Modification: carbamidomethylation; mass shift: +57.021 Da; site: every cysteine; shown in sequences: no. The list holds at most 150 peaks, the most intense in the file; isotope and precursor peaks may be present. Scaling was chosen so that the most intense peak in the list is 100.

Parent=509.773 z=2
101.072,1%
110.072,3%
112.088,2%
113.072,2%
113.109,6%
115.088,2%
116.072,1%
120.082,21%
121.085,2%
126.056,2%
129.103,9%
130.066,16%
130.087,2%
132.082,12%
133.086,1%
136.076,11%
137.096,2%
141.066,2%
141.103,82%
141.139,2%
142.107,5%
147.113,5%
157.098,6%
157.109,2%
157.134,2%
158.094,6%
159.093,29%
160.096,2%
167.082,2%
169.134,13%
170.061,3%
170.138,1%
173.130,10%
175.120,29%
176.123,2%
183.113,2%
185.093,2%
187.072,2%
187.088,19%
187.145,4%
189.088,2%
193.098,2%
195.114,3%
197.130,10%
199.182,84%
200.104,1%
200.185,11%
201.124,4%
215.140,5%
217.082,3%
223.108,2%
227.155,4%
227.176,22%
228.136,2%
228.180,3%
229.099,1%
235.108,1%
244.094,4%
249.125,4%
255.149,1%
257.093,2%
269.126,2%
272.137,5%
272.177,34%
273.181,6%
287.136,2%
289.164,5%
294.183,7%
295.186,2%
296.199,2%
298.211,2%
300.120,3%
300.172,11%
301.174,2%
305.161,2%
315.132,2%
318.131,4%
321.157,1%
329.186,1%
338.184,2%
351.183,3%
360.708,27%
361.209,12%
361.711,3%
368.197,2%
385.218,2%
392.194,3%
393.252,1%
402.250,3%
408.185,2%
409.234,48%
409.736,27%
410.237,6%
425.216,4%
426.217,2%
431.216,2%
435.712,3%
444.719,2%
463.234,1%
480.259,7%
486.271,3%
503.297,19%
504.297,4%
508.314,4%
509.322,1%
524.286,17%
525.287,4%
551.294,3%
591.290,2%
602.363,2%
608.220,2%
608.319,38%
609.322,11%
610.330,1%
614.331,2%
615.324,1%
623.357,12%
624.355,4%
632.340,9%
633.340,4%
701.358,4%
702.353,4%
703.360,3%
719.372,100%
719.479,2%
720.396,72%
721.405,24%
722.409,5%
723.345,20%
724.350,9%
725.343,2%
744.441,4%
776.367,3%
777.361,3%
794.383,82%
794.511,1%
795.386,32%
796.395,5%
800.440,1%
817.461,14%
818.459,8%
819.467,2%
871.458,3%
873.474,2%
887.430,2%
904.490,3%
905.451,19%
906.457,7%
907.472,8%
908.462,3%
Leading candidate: LWSETLNR
Assignment confidence: firm
Lower-ranked matches: nothing close
PTMs: none
Calculated monoisotopic mass: 1017.5243 Da
Matched intensity: 24%
Bonds covered: 7 of 7
Protein's organism: Candida albicans
Neutral mass: 1017.531 Da
Interpreted peaks: immonium R-NH3 at 112.088, y1-H2O+ at 157.109, y1-NH3+ at 158.094, immonium W at 159.093, immonium W iso1 at 160.096, y1+ at 175.120, y1+ iso1 at 176.123, y2-NH3+ at 272.137, a2+ at 272.177, a2+ iso1 at 273.181, y2+ at 289.164, internal SET-H2O at 300.120, b2+ at 300.172, b2+ iso1 at 301.174, internal SET at 318.131, internal TLN at 329.186, y6-H2O++ at 351.183, y3-NH3+ at 385.218, y3+ at 402.250, internal SETL at 431.216, y7-NH3++ at 444.719, y4-NH3+ at 486.271, y4+ at 503.297, y4+ iso1 at 504.297, y5-H2O+ at 614.331, y5+ at 632.340, y5+ iso1 at 633.340, y6-H2O+ at 701.358, y6+ at 719.372, y7+ at 905.451, y7+ iso1 at 906.457

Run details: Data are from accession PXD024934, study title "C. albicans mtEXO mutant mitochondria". The sample was taken from Candida albicans. Conditions of this sample: material: isolated mitochondria; extract: FASP trypsin digest. Digestion was done with trypsin. Run on LTQ Orbitrap Elite, fragmented with HCD.